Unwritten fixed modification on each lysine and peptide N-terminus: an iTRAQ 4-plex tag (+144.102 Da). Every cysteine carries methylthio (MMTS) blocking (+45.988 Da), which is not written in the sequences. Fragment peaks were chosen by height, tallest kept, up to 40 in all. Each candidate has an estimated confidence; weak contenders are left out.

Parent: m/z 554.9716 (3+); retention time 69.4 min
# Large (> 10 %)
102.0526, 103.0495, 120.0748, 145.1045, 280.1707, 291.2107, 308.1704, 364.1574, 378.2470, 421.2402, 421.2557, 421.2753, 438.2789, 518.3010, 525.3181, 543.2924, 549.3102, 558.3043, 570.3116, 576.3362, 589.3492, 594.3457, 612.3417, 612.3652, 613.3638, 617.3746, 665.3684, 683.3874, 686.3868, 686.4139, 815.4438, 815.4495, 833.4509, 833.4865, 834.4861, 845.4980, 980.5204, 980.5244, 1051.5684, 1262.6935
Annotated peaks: [(291.2107, "y1"), (308.1704, "b1"), (421.2557, "b2"), (438.2789, "y2"), (518.3010, "b3"), (525.3181, "y3"), (594.3457, "y4-18"), (612.3417, "y4"), (617.3746, "b4"), (665.3684, "y5-18"), (683.3874, "y5"), (686.3868, "b5-18"), (815.4438, "b6-18"), (833.4509, "b6"), (980.5204, "b7"), (1051.5684, "b8")]
Peptide: YIPVSEFASSFK
Reliability: confident
PTMs: only the fixed ones | Precursor error: +1.3 ppm | Explained intensity: 54% | Backbone bonds with an ion: 10 of 11 | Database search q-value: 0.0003

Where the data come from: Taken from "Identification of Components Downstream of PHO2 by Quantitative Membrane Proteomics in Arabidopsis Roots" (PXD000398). Sampled organism(s): Arabidopsis thaliana. Sample details: material: root; fraction: SCX fraction 48. Protein digestion was performed with trypsin. Spectra were acquired on TripleTOF 5600.